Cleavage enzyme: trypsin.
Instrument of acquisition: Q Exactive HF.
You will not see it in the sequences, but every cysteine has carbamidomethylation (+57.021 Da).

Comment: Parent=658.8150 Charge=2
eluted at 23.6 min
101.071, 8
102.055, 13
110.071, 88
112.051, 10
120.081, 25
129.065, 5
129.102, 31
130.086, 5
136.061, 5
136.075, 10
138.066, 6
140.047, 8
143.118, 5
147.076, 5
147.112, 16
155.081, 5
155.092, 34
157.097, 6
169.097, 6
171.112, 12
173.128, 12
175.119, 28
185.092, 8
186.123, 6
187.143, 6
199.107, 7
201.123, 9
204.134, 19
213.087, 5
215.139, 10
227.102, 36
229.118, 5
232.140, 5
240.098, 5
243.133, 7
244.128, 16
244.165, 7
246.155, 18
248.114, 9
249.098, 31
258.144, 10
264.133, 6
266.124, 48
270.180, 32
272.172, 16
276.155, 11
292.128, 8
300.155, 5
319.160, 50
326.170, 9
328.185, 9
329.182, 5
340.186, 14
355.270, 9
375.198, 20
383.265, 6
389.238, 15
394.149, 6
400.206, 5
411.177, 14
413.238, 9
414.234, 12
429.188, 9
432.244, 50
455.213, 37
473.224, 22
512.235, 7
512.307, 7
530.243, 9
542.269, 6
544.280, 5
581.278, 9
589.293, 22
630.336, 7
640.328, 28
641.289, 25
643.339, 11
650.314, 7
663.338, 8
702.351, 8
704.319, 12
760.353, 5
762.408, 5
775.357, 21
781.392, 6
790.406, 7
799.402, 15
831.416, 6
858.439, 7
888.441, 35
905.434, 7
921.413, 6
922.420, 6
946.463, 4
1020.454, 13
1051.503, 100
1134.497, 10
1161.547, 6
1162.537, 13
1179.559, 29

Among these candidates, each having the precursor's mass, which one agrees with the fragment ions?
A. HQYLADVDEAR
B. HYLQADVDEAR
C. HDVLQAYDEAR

Option A.

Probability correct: 99%
Annotation:
y9: 1051.503
immonium H: 110.071
b2: 266.124
y8: 888.441
b2-NH3: 249.098
y10: 1179.559
y1: 175.119
y5: 589.293
y7: 775.357
y3: 375.198
y2: 246.155
b3-H2O: 411.177
y10-NH3: 1162.537
immonium E: 102.055
y6: 704.319
immonium Y: 136.075
b3: 429.188
b2-H2O: 248.114
y10-H2O(2+): 581.278
immonium Q: 101.071
y10-H2O: 1161.547
b4: 542.269
int(LAD): 300.155